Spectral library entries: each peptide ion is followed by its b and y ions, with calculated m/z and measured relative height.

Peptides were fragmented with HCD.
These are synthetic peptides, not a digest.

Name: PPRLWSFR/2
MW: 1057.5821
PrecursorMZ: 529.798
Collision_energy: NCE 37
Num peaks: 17
175.119 100 y1
195.113 6 b2
322.187 8 y2
351.214 18 b3
369.208 5 b6++
409.219 11 y3
432.746 36 y6++
442.742 3 b7++
464.298 4 b4
481.272 90 y7++
595.299 34 y4
650.377 8 b5
708.383 75 y5
737.409 13 b6
864.484 3 y6
884.478 20 b7
961.537 7 y7

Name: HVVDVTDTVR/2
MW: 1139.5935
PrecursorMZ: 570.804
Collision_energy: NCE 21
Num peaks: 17
175.119 3 y1
237.135 100 b2
336.203 12 b3
375.235 9 y3
451.230 6 b4
490.262 1 y4
502.275 2 y9++
550.298 5 b5
591.310 7 y5
651.346 1 b6
690.378 8 y6
766.373 6 b7
805.405 14 y7
867.421 1 b8
904.473 86 y8
966.489 1 b9
1003.542 13 y9

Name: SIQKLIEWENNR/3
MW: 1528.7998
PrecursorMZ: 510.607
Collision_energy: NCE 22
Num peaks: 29
175.119 1 y1
201.123 25 b2
202.106 1 y3++
266.627 1 y4++
285.684 1 b5++
289.162 2 y2
329.182 3 b3
342.226 1 b6++
359.667 16 y5++
403.205 19 y3
406.747 5 b7++
424.188 4 y6++
457.277 2 b4
480.730 1 y7++
499.787 3 b8++
532.247 24 y4
537.272 1 y8++
564.308 2 b9++
570.361 10 b5
601.320 12 y9++
665.349 100 y10++
683.445 11 b6
718.327 26 y5
721.891 2 y11++
812.488 16 b7
847.369 9 y6
960.453 2 y7
998.567 3 b8
1073.537 2 y8

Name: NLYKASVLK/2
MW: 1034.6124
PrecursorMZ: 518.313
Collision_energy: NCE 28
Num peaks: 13
147.113 100 y1
228.134 31 b2
260.197 25 y2
391.198 15 b3
404.750 12 y7++
446.297 9 y4
461.292 28 y8++
517.334 32 y5
590.330 14 b5
645.429 39 y6
776.430 15 b7
808.493 78 y7
921.577 7 y8

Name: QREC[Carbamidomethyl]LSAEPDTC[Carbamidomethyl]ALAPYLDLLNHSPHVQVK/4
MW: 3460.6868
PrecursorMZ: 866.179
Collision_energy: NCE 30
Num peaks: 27
147.113 15 y1
374.240 11 y3
473.308 7 y4
523.281 6 y9++
587.321 12 y15+++
644.285 6 b11++
687.324 14 b5
707.420 13 y6
724.301 11 b12++
750.420 12 y13++
774.356 14 b6
794.452 17 y7
797.742 16 y21+++
816.361 13 b14++
830.093 19 y22+++
845.393 33 b7
880.478 81 y15++
915.997 37 y16++
931.511 9 y8
963.492 9 y26+++
972.539 28 y17++
974.436 100 b8
1008.057 14 y18++
1045.554 12 y9
1138.596 9 y20++
1186.516 13 b10
1244.636 10 y22++

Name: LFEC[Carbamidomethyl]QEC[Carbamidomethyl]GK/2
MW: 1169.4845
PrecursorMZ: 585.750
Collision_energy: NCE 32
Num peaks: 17
147.113 4 y1
204.134 14 y2
261.160 37 b2
311.137 1 y5++
364.165 40 y3
390.202 5 b3
391.152 6 y6++
455.673 2 y7++
493.208 23 y4
529.208 9 y8++
550.233 1 b4
621.266 18 y5
678.292 1 b5
781.297 59 y6
807.334 1 b6
910.339 100 y7
1057.408 34 y8